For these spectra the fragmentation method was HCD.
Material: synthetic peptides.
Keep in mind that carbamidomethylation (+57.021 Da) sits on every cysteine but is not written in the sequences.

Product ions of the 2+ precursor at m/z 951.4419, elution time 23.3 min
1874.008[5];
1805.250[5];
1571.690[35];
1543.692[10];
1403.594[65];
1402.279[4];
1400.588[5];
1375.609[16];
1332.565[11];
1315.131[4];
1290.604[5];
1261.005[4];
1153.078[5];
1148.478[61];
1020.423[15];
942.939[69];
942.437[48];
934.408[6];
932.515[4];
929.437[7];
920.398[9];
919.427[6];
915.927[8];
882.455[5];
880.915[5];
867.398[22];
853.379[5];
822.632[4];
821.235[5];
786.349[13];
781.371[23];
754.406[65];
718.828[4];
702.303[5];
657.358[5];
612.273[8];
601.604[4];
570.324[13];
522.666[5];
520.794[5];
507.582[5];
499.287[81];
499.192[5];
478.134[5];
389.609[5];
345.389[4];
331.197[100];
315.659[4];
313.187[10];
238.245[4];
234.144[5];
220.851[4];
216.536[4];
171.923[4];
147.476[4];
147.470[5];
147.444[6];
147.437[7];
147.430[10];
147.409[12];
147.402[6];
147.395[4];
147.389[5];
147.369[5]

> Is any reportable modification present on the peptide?
No, none to report.

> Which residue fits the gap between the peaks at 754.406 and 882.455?
The residue mass of glutamine (Q) is 128.059, which matches the gap of 128.049.

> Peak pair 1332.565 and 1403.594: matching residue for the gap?
Spacing 71.029 -> alanine (A), residue mass 71.037.

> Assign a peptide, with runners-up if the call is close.
1. APGDRDCTFQPSAPAPSK (99%)

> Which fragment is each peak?
y2 234.144, y3 331.197, y5 499.287, y6 570.324, y7 657.358, y8 754.406, y9 882.455, y12 1290.604, y14^2 781.371, y16^2 867.398, y17^2 915.927, b6 612.273, b9 1020.423, b10 1148.478, b12 1332.565, b13 1403.594, b13^2 702.303, b15 1571.690, b15^2 786.349, y3-18 313.187, a13 1375.609, a15 1543.692, precursor-18^2 942.437, precursor-17^2 942.939

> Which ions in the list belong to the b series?
b6, b9, b10, b12, b13 and b15.

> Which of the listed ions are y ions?
y2, y3, y5, y6, y7, y8, y9, y12, y14, y16 and y17.

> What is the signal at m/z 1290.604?
The peak at m/z 1290.604 is assigned to y12, which represents the last 12 residues (CTFQPSAPAPSK), charge 1+.

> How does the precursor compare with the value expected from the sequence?
Calc. m/z 951.4442, error -2.4 ppm.